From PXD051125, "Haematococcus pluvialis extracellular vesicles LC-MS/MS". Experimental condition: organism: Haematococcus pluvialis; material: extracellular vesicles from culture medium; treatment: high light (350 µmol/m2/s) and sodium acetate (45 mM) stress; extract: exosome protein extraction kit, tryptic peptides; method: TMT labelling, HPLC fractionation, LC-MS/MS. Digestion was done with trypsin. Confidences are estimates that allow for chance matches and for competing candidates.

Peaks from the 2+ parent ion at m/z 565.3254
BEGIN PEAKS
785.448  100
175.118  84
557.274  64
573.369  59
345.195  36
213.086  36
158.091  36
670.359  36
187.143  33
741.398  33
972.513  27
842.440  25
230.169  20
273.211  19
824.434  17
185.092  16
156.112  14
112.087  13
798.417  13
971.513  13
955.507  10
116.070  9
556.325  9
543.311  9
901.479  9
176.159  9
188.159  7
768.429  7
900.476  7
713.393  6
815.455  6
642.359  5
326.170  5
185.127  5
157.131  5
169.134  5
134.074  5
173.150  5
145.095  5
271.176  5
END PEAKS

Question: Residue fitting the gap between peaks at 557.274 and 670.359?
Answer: The two peaks differ by 113.085; this matches leucine or isoleucine (L/I), residue mass 113.084.

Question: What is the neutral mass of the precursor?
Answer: By the relation M = (m/z − 1.00728) × 2, M is 1128.636 Da.

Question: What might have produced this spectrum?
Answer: [TMT6plex]-DPDLATLR
Probability: 99%

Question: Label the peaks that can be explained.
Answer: y1 (175.118), y5 (573.369), y7 (785.448), b1 (345.195), b3 (557.274), b4 (670.359), b5 (741.398), b6 (842.440), y1-NH3 (158.091), y2-NH3 (271.176), y7-NH3 (768.429), b6-H2O (824.434), a4 (642.359), int. LA-CO (157.131), int. PD-CO (185.092), int. LA (185.127), int. PD (213.086), int. PDL (326.170), Imm-R-NH3 (112.087), tag ion (230.169)